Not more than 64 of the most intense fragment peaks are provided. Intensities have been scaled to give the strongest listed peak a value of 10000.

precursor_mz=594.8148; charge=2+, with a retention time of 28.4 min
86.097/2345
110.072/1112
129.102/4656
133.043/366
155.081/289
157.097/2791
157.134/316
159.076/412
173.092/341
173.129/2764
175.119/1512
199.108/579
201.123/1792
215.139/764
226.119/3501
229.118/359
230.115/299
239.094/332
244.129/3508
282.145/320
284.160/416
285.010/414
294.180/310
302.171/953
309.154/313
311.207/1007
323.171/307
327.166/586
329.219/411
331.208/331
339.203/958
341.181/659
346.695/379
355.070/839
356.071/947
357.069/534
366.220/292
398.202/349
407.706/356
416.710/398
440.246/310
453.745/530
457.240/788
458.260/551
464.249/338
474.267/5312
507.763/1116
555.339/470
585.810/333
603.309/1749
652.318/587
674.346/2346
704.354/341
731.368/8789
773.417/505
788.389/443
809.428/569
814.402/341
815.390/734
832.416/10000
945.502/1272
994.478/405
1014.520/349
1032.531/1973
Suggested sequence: GVSLTGAEPTTR
Match confidence: 99%
Modified residues: none
Matched intensity: 81%
Backbone bonds with an ion: 8 of 11
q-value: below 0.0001
Protein's organism: Frankia alni
Observed mass: 1187.615 Da
Order not shown by the fragments: G1-V2, P9-T11
Peak identities: 175.119 y_1, 474.267 y_4, 603.309 y_5, 674.346 y_6, 731.368 y_7, 832.416 y_8, 416.710 y_8++, 945.502 y_9, 1032.531 y_10, 157.097 b_2, 244.129 b_3, 458.260 b_5, 457.240 y_4-NH3, 814.402 y_8-H2O, 815.390 y_8-NH3, 407.706 y_8-H2O++, 464.249 y_9-H2O++, 507.763 y_10-H2O++, 226.119 b_3-H2O, 339.203 b_4-H2O, 440.246 b_5-H2O, 129.102 a_2, 585.810 parent-H2O++, 159.076 int. TG, 173.129 int. SL-CO, 199.108 int. PT, 201.123 int. SL, 215.139 int. LT, 230.115 int. TGA, 284.160 int. SLT-H2O, 302.171 int. SLT, 86.097 immonium L/I

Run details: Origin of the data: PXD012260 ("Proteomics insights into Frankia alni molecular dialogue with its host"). Organism: Frankia alni ACN14a. The sample: strain: ACN14a. For digestion, trypsin was used. Acquisition instrument: Q Exactive.